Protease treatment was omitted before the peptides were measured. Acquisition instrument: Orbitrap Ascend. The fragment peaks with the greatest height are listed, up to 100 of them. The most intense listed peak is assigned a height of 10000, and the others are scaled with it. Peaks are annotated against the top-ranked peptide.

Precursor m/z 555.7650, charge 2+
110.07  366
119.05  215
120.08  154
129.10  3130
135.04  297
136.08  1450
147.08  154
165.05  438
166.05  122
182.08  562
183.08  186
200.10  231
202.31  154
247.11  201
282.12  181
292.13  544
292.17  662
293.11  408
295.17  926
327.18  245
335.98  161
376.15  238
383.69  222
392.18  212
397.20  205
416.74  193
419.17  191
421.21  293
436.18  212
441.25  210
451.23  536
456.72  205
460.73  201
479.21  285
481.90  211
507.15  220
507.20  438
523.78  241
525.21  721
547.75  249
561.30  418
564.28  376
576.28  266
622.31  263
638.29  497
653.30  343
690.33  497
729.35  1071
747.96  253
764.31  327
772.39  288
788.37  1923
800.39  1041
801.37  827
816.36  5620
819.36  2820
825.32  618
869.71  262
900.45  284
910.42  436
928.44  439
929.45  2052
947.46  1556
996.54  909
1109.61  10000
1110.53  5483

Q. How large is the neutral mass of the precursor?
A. 1109.515 Da, which is the difference m/z − 1.00728 multiplied by 2.

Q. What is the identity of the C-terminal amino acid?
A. Residue: tyrosine (Y).

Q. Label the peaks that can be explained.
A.
* 110.07 = imm H
* 136.08 = imm Y
* 182.08 = y1
* 282.12 = SGH internal
* 292.17 = b2
* 295.17 = y2
* 421.21 = b3
* 576.28 = y5
* 788.37 = a7
* 816.36 = b7
* 819.36 = y7
* 929.45 = b8
* 947.46 = y8
* 1110.53 = prec

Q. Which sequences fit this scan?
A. YKENSGHIY, secure, 99%

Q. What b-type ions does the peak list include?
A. b2, b3, b7 and b8.

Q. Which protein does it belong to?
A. Transmembrane protein 9B (TMEM9B, Q9NQ34), residues 49 to 57.

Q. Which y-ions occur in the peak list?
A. y1, y2, y5, y7 and y8.

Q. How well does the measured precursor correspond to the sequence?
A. Referenced to the computed m/z of 555.7644, the error is +1.1 ppm.